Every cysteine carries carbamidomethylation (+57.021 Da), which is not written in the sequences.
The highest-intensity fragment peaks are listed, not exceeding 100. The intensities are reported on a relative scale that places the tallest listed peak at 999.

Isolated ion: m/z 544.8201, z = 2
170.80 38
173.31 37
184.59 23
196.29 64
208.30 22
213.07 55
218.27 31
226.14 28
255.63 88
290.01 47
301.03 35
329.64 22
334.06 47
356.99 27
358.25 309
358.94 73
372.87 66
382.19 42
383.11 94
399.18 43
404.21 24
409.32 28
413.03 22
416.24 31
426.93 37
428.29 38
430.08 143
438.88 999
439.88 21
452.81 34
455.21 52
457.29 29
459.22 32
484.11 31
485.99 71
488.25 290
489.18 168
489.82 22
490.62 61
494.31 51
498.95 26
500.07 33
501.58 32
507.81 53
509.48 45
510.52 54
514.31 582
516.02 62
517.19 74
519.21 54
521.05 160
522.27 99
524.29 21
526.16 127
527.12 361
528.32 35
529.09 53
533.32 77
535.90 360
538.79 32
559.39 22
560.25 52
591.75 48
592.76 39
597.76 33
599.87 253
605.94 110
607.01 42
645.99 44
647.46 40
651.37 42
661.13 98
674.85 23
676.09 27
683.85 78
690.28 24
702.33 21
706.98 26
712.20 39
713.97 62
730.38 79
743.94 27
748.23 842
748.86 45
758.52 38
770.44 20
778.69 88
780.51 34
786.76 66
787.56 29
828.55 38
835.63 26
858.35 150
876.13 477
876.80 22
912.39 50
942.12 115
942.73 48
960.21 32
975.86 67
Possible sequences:
1) IVKSGDASLAK | 0.99
Precursor mass error: +1.8 ppm
Bonds covered: 6 of 10
Protein match: Iron-regulated ABC transporter ATPase subunit SufC (C8U37_1126, A0A2T5IIU6)
Organism: Trichococcus patagoniensis
Ion assignments: 438.88 is y9 2+ | 488.25 is y10 2+ | 535.90 is p-H2O 2+ | 599.87 is b6 | 661.13 is y7 | 748.23 is y8 | 858.35 is y9-H2O | 876.13 is y9 | 942.12 is b10

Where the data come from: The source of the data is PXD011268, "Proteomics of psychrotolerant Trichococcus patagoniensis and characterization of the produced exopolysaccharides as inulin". The sample is from Trichococcus patagoniensis. Sample details: strain: DSM 18806T; material: cells; treatment: growth at 0 °C; extract: French press lysate, in-gel tryptic digest; fraction: gel slice d. The digesting enzyme was trypsin. The fragmentation method was CID, and the measurements were made on LTQ Orbitrap. Expect fragment mass errors of up to 0.5 m/z.